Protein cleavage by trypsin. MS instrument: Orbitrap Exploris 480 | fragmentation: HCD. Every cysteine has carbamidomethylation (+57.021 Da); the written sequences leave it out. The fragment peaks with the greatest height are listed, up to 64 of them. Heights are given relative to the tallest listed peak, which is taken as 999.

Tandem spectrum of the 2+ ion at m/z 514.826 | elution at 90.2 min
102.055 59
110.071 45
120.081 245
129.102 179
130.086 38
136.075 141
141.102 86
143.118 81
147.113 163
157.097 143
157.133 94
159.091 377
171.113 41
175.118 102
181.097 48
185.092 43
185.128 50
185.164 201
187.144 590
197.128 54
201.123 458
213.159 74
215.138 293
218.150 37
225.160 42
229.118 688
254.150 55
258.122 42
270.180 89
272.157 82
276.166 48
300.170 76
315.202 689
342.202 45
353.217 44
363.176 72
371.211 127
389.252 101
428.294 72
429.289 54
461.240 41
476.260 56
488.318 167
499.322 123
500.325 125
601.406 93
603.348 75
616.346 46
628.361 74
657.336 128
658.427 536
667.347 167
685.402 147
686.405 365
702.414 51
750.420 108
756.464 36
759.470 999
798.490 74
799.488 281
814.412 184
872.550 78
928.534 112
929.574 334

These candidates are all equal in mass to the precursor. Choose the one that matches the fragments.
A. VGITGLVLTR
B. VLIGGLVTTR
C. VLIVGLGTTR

The answer is A.

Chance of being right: 99%
Fragment ions: y1 175.118 | y2 276.166 | y3 389.252 | y4 488.318 | y5 601.406 | y6 658.427 | y7 759.470 | y8 872.550 | y9 929.574 | b2 157.097 | b3 270.180 | b4-H2O 353.217 | a2 129.102
Apparently also in the isolation window: VEIWAIPAK (2+), giving y1 147.113 | y2 218.150 | b2 229.118 | y3 315.202 | b3 342.202 | y5 499.322 | y6 685.402 | y7 798.490